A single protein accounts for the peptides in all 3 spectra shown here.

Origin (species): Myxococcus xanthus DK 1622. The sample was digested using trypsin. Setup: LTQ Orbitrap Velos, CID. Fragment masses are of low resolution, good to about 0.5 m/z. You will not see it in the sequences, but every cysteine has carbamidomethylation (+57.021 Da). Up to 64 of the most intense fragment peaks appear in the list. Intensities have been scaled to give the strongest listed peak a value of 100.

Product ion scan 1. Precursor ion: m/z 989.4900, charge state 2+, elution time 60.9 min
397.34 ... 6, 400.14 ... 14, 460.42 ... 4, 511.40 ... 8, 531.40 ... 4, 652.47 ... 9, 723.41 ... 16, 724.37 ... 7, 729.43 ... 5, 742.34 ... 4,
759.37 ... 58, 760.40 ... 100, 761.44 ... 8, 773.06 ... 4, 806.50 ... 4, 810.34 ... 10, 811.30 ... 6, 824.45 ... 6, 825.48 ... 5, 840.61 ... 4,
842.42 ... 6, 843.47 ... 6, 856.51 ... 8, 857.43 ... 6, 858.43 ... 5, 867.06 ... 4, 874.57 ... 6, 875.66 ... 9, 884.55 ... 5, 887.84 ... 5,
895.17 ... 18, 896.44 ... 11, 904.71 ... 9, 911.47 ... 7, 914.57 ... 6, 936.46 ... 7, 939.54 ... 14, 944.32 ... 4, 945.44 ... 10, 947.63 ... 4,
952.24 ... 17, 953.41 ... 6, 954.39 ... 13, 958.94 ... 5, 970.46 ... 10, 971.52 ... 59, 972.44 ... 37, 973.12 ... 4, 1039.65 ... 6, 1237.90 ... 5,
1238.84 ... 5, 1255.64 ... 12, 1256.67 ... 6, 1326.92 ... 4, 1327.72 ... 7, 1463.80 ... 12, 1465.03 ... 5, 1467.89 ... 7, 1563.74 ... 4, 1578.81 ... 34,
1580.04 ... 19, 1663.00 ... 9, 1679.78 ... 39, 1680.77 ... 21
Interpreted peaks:
y4 400.14
y6 +HD 652.47
y8 +SA 810.34
y9 +T 911.47
y16 1679.78
y16^2 840.61
y17^2 +K 904.71
b5 511.40
b8 +LVT 824.45
b9 +D 939.54
b14 1463.80
b15 +D 1578.81
b17^2 +PL 895.17
b8-18 806.50
y7 or b7 723.41
b18^2 or y18-18^2 952.24
b12 or y12 1255.64
y8 isotope 811.30
y16 isotope 1680.77
Candidates, best first:
1) GIKPDLVTDQTSAHDPLNG (99%)

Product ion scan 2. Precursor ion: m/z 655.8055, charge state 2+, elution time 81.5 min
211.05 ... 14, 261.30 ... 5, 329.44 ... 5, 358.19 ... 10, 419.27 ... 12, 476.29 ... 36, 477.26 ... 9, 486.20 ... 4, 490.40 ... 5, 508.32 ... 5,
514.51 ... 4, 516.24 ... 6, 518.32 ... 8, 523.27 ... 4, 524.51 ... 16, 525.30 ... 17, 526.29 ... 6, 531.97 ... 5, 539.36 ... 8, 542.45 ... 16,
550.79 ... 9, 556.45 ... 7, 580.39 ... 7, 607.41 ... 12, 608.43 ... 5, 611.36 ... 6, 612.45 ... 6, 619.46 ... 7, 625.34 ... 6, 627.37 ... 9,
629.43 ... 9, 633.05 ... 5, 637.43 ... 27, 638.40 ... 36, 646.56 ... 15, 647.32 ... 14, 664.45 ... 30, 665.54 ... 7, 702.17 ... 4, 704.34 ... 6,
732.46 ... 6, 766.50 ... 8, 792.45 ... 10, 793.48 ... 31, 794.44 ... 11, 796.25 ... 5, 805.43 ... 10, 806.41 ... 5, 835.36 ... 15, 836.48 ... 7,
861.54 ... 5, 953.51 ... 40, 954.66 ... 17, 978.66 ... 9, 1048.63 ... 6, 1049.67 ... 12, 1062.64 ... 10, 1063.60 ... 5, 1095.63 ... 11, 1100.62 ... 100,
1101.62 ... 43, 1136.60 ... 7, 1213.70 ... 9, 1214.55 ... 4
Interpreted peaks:
y3 +PFR 419.27
y4 +G 476.29
y5 +M 607.41
y6 +G 664.45
y7 +E 793.48
y8 +C 953.51
y9 +F 1100.62
y9^2 550.79
y10 +L 1213.70
b2 +PL 211.05
b3 +F 358.19
b4 +C 518.32
b6 +EG 704.34
b7 +M 835.36
b10 +GPF 1136.60
b5-18 629.43
a4 490.40
y4 isotope 477.26
y5 isotope 608.43
y6 isotope 665.54
y7 isotope 794.44
b7 isotope 836.48
y8 isotope 954.66
y9 isotope 1101.62
y10 isotope 1214.55
Candidates, best first:
1) PLFCEGMGPFR (99%)

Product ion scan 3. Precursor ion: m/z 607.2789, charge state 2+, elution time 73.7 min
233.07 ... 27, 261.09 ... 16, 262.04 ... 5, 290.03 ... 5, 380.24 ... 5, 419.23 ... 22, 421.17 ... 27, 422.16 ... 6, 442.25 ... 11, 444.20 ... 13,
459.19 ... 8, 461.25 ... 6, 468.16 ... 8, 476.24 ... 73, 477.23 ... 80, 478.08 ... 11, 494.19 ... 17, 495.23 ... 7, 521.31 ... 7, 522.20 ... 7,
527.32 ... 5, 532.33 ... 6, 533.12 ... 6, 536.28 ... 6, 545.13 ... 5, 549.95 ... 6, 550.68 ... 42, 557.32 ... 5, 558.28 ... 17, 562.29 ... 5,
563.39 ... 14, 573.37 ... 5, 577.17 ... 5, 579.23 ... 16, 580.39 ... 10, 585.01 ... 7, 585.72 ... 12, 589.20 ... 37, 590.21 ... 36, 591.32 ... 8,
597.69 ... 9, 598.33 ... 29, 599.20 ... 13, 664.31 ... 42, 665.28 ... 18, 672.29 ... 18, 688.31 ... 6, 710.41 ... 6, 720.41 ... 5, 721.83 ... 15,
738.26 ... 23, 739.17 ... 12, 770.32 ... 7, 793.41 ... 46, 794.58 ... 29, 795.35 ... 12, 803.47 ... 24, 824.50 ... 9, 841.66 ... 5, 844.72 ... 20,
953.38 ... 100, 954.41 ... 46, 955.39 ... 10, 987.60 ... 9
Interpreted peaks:
y3 +PFR 419.23
y4 +G 476.24
y6 +GM 664.31
y7 +E 793.41
y8 +C 953.38
y8^2 477.23
y9^2 +F 550.68
b2 +LF 261.09
b3 +C 421.17
b6 +EGM 738.26
y4-17 459.19
b4-18 532.33
b5-18 589.20
b6-18 720.41
a2 233.07
a5 579.23
prec-18^2 598.33
b3 isotope 422.16
y6 isotope 665.28
b6 isotope 739.17
y7 isotope 794.58
y8 isotope 954.41
Candidates, best first:
1) LFCEGMGPFR (99%)

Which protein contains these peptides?
Urocanate hydratase (hutU, Q1D4A7).

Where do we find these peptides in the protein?
GIKPDLVTDQTSAHDPLNG (249-267), PLFCEGMGPFR (346-356), LFCEGMGPFR (347-356).

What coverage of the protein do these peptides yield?
Together they cover 30 out of 551 residues (5%).